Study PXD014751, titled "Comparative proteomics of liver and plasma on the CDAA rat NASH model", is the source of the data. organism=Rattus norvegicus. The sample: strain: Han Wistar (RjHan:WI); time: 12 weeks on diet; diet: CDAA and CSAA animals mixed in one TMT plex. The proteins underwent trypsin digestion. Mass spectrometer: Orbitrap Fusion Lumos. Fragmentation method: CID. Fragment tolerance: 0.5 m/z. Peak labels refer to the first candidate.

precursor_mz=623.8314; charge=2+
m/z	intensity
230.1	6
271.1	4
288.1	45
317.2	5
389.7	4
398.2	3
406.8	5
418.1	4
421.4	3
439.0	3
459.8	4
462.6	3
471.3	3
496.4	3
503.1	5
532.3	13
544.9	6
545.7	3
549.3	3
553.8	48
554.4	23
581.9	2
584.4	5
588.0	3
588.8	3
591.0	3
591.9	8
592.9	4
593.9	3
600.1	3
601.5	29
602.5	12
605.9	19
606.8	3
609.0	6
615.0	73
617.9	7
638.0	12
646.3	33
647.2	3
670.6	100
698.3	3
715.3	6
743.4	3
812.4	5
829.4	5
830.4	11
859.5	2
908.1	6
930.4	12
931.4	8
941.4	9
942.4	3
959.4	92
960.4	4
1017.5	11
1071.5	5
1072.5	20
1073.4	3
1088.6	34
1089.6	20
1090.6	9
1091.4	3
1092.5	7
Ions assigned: 959.4 is b7+ | 615.0 is precursor-H2O++ | 288.1 is y2+ | 646.3 is b4+ | 1072.5 is b8+ | 532.3 is b3+ | 930.4 is y8+ | 830.4 is b6+ | 941.4 is b7-H2O+ | 317.2 is b1+ | 829.4 is y7+ | 960.4 is b7+ iso1 | 271.1 is y2-NH3+ | 698.3 is y6-NH3+ | 743.4 is b5+ | 647.2 is b4+ iso1 | 1073.4 is b8+ iso1
Sequence: [TMT6plex]-STNNPSELR (0.99)
Modified residues: a TMT 6/10/11-plex tag on the N-terminus
Chemical formula: C48[13C]4H88N15[15N]O19
Theoretical neutral mass: 1245.6516 Da
Error: -2.7 ppm
Matched intensity: 42%
Backbone bonds with an ion: 8 of 8
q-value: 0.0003
Protein: COP9 signalosome complex subunit 3 (Cops3, Q68FW9)
Residues: 268-276
Species: Rattus norvegicus
Measured neutral mass: 1245.648 Da
Termini: one end was not made by the enzyme
Residues whose order the peaks leave open: none